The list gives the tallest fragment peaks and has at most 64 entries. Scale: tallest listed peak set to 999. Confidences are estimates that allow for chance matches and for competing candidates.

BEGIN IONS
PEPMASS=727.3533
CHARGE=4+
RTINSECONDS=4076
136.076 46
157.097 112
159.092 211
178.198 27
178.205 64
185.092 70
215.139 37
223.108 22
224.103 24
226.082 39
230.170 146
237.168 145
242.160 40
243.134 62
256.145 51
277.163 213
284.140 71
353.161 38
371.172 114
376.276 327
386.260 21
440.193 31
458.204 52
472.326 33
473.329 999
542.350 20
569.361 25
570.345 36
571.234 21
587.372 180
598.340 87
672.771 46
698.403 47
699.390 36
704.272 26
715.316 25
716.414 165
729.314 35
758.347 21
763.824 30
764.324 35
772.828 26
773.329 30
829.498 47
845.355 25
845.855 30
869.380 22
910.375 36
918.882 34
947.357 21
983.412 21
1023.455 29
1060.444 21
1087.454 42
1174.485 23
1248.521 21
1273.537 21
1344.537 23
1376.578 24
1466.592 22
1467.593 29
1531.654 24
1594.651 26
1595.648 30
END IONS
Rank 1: SPWSMDENLM[+15.9949]HISYEAGILENPK[+229.1629] (95%)
Mods: oxidation on M10 and a TMT 6/10/11-plex tag on K23
Molecular formula: C125[13C]4H197N30[15N]O41S2
Calculated monoisotopic mass: 2905.3829 Da
Mass error: +0.4 ppm
Matched intensity: 78%
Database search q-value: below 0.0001
Annotated peaks: 473.329 y2, 376.276 y1, 159.092 imm. W, 587.372 y3, 716.414 y4, 230.170 intact tag, 237.168 y2++, 371.172 b3, 157.097 a2, 284.140 internal PW, 185.092 b2, 243.134 internal LE, 458.204 b4, 256.145 internal PW-CO, 829.498 y5, 698.403 y4-H2O, 136.076 imm. Y, 672.771 b11++, 353.161 b3-H2O, 215.139 internal LE-CO, 570.345 y3-NH3, 910.375 b15-NH3++, 699.390 y4-NH3, 729.314 b12++, 764.324 b13-H2O++ 13C, 918.882 b15++, 440.193 b4-H2O, 773.329 b13++ 13C, 845.855 b14-NH3++, 763.824 b13-H2O++, 704.272 b6, 772.828 b13++, 569.361 y3-H2O, 845.355 b14-H2O++, 1344.537 b11, 571.234 b5-H2O, 947.357 b8, 1060.444 b9

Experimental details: This sample is of Mus musculus origin. Recorded for this sample: run type: fraction series; material: liver; genotype: Hlcs floxed; time: 24 h fasted; tmt mix: eGFP-injected control and iCre-injected Hlcs liver knockout; fraction: 16. The proteins underwent trypsin digestion. The instrument in this experiment was Orbitrap Fusion Lumos; ions were fragmented by HCD.